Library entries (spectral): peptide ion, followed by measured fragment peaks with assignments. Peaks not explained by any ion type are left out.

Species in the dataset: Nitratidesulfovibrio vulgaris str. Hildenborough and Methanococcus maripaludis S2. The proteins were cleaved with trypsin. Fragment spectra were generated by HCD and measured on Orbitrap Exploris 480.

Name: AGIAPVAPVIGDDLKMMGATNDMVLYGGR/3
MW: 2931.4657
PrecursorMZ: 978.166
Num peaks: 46
136.076 12 imm. Y
141.103 7 internal-AP-CO
169.097 15 internal-AP
169.134 27 internal-PV-CO
175.119 12 y1
197.129 33 internal-PV
201.125 9 internal-DL-CO
214.156 7 a3
229.120 8 internal-DL
242.151 71 b3
268.166 53 internal-APV
285.192 15 a4
289.162 13 y3
313.188 26 b4
339.205 14 internal-GIAP
410.239 7 b5
452.220 13 y4
464.288 7 internal-PVAPV
509.304 9 b6
565.312 16 y5
577.371 9 internal-PVAPVI
580.348 14 b7
597.291 9 internal-PVIGDD
664.379 10 y6
692.829 8 y13^2
795.422 17 y7
831.441 12 b17-H2O^2
972.495 17 p-NH3^3
1022.476 13 y19^2
1024.503 8 y9
1079.016 17 y20^2
1125.535 9 y10
1126.551 9 b23-NH3^2
1168.089 6 y22-H2O^2
1168.570 8 y22-NH3^2
1177.076 100 y22^2
1196.585 9 y11
1212.599 37 y23^2
1253.612 29 y12
1262.141 9 y24^2
1302.145 8 y25-NH3^2
1310.655 89 y25^2
1384.643 20 y13
1399.772 9 b15-H2O
1515.683 15 y14
1643.789 6 y15
P(correct): 0.99

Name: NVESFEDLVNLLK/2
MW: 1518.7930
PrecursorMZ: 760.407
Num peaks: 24
102.055 11 imm. E
120.081 15 imm. F
129.102 48 y1-H2O
130.087 6 y1-NH3
147.113 13 y1
186.124 100 a2
197.092 4 b2-NH3
201.123 5 internal-VE-CO
214.119 50 b2
229.120 6 internal-VE
260.198 8 y2
326.135 5 b3-NH3
343.161 19 b3
412.182 4 b4-H2O
430.192 5 b4
487.325 18 y4
586.396 11 y5
699.481 9 y6
814.511 19 y7
943.549 25 y8
1090.617 25 y9
1177.652 53 y10
1288.689 7 y11-H2O
1306.692 59 y11
P(correct): 0.99